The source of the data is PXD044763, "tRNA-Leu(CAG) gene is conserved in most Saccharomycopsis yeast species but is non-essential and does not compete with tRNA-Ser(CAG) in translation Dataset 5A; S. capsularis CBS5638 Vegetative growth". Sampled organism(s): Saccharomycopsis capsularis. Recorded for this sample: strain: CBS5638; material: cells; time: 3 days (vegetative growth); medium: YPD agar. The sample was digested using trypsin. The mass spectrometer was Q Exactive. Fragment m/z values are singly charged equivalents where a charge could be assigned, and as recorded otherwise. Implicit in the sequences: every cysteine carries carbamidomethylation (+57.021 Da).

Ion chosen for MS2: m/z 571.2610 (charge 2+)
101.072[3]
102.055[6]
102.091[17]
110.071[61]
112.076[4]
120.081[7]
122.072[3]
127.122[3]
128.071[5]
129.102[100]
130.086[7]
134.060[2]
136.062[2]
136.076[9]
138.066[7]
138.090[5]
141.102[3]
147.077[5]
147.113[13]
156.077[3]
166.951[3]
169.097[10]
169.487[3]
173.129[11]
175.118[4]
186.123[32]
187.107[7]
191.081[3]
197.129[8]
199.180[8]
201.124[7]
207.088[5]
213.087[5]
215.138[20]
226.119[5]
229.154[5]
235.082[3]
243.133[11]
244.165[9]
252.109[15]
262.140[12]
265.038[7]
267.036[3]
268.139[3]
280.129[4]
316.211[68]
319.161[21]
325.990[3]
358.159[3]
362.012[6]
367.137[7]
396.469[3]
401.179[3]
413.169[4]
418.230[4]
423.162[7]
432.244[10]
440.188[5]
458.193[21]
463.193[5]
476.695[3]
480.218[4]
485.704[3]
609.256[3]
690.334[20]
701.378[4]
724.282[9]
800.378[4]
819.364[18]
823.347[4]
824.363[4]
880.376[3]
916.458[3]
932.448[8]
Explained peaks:
- 262.14: y2
- 319.16: y3
- 418.23: y4
- 252.11: b2
- 367.14: b3
- 480.22: b4
- 609.26: b5
- 724.28: b6
- 823.35: b7
- 880.38: b8
- 235.08: b2-17
- 463.19: b4-17
- 358.16: int DLE
- 102.06: immonium E
- 110.07: immonium H
Candidate: HNDLEDVGKD [high]
Modified residues: none | Chemical formula: C46H72N14O20 | Theoretical neutral mass: 1140.5047 Da | Backbone bonds with an ion: 7 of 9 | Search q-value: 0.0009 | Protein match: Alanine--tRNA ligase (ALA1, A0AAV5QUI2) | Residues: 148-157 | Observed mass: 1140.507 Da | Termini: one end was not made by the enzyme